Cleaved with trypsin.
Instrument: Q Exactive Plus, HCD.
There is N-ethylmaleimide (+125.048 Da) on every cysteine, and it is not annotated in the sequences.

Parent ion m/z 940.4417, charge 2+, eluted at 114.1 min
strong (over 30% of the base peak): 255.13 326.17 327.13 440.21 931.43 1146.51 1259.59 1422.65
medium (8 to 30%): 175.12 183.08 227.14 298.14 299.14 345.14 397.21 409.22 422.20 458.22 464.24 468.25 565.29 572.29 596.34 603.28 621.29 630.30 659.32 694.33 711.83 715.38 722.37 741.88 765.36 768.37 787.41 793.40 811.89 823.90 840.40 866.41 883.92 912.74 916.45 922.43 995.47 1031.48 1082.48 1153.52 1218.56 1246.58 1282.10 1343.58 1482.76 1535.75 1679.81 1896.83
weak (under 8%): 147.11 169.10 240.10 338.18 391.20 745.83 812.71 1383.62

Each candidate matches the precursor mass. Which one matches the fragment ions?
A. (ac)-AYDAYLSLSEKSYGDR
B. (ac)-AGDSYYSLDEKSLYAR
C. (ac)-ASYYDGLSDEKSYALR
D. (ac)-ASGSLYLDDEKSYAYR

The answer is D. The number of matched b and y ions is 2 for A, 3 for B, 4 for C and 21 for D.

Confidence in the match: 90%
Annotated peaks: y1 at 175.12 | b2-H2O at 183.08 | b3-H2O at 240.10 | b4-H2O at 327.13 | y2 at 338.18 | b4 at 345.14 | y3 at 409.22 | b5-H2O at 440.21 | b5 at 458.22 | y4 at 572.29 | b6-H2O at 603.28 | b6 at 621.29 | y10(2+) at 630.30 | y5 at 659.32 | y11(2+) at 711.83 | y12(2+) at 768.37 | y6 at 787.41 | y13(2+) at 811.89 | y14(2+) at 840.40 | y15(2+) at 883.92 | y7 at 916.45 | parent-H2O(2+) at 931.43 | y8 at 1031.48 | y9 at 1146.51 | y10 at 1259.59 | y11 at 1422.65 | y12 at 1535.75